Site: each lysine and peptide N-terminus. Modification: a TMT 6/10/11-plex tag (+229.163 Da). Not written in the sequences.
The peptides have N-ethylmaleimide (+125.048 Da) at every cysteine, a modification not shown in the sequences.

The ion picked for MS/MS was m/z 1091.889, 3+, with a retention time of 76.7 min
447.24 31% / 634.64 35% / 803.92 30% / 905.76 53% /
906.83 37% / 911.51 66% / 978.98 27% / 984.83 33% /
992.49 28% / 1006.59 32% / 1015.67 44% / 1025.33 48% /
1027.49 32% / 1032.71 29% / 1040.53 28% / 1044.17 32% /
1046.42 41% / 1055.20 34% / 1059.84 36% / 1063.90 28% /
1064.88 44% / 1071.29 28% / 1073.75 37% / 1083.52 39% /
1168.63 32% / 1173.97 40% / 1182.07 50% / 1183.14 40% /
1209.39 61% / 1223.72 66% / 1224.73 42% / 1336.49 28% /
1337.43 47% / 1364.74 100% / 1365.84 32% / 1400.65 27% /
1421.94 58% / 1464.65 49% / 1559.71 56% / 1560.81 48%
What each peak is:
447.24 → y2
905.76 → y12 2+
911.51 → y6
1006.59 → y14 2+
1025.33 → b13 2+
1055.20 → y15 2+
1182.07 → b16 2+
1364.74 → b19 2+
1400.65 → y20 2+
1464.65 → b10
Sequence: DEFTNTCPSDKEVEIAYSDVAK
Match probability: 90%
Modified residues: only the fixed ones | Formula: C135[13C]12H228N29[15N]3O49S | Monoisotopic mass: 3272.6367 Da | From protein: Chloride intracellular channel protein 4 (Clic4, Q9QYB1) | Organism: Mus musculus | Measured neutral mass: 3272.645 Da | Order not fixed by the main ion series: D1-E2, F3-C7, S9-D10, K11-V13, E14-A16, Y17-D19, A21-K22

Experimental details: The sample analysed here came from Mus musculus. The proteins had been digested by trypsin. Instrument: LTQ Orbitrap Velos; fragmentation: CID. Fragments were measured at unit resolution, so match them within 0.5 m/z.